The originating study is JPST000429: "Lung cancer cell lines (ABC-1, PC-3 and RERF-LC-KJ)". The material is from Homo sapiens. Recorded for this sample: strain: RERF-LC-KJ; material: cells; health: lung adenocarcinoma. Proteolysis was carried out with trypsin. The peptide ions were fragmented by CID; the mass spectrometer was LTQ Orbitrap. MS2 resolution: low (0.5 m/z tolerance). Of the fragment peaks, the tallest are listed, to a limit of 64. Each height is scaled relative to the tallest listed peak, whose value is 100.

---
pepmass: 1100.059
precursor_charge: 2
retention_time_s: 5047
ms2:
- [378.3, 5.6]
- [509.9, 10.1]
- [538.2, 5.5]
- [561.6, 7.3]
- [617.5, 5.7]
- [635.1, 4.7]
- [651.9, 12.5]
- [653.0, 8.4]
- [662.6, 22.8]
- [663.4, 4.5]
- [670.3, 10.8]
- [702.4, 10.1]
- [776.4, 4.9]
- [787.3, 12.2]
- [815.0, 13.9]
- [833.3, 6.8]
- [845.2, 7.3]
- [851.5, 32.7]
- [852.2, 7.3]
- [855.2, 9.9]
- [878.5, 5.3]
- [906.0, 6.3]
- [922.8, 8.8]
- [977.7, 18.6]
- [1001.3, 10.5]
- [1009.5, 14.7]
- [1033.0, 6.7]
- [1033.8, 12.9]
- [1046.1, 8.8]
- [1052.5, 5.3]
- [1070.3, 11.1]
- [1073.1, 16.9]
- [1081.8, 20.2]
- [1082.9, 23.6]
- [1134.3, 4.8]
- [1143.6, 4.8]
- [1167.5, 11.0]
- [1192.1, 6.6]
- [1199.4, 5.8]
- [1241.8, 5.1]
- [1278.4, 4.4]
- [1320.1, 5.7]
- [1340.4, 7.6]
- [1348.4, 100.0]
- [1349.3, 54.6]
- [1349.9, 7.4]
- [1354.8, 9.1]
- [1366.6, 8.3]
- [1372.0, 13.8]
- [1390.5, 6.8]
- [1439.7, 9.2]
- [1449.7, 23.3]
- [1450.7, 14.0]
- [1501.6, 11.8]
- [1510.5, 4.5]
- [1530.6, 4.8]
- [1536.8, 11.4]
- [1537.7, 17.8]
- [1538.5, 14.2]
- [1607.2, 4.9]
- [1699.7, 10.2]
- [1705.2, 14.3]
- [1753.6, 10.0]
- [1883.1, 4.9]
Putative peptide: VVWDYSTPEISLFSEEGLK
Reliability: confident, 99%
Other candidates: -
PTMs: none
Matched intensity: 46%
Bond coverage: 9 of 18
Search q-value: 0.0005
Protein match: Beta/gamma crystallin domain-containing protein 2 (CRYBG2, Q8N1P7)
Location: 1066-1084
Taxon: Homo sapiens
Peaks accounted for: y12 1348.4, y12 isotope 1349.3, b7 851.5, y13 1449.7, y6 662.6, b13 1537.7, y9 1009.5, b13 isotope 1538.5, y13 isotope 1450.7, y14 1536.8, y17²⁺ 1001.3, y15 1699.7, b15 1753.6, b7-H2O 833.3, b12 1390.5, y11-H2O²⁺ 617.5, a5 635.1